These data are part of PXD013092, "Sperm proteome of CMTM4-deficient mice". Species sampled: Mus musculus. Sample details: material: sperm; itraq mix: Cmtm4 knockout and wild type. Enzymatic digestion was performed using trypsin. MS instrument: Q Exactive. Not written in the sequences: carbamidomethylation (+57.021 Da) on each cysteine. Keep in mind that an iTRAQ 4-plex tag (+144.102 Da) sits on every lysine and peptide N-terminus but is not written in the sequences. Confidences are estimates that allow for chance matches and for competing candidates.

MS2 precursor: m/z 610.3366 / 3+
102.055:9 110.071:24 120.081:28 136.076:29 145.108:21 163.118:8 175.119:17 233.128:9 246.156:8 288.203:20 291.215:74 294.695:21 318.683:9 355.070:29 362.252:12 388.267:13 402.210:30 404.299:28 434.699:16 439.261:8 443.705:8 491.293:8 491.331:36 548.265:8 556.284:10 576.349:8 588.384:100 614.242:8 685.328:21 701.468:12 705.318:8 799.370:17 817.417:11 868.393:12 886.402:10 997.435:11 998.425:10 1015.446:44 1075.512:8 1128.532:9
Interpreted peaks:
102.055: E immonium
145.108: intact tag
291.215: y1
294.695: y4++
402.210: b2
404.299: y2
491.331: y3
556.284: b4
588.384: y4
614.242: int PGENSE
685.328: b5
701.468: y5
799.370: b6
868.393: b7-H2O
886.402: b7
997.435: b8-H2O
998.425: b8-NH3
1015.446: b8
1128.532: b9
Interpretation: QEPGENSEILPSLK (0.99)
Molecular formula: C74[13C]6H133N19[15N]2O27; Precursor mass error: +3.2 ppm; Protein match: Glutathione peroxidase 3 (Gpx3, P46412); Location: 107-120; Species: Mus musculus; Observed mass: 1827.988 Da; Order not fixed by the main ion series: Q1-E2, P3-G4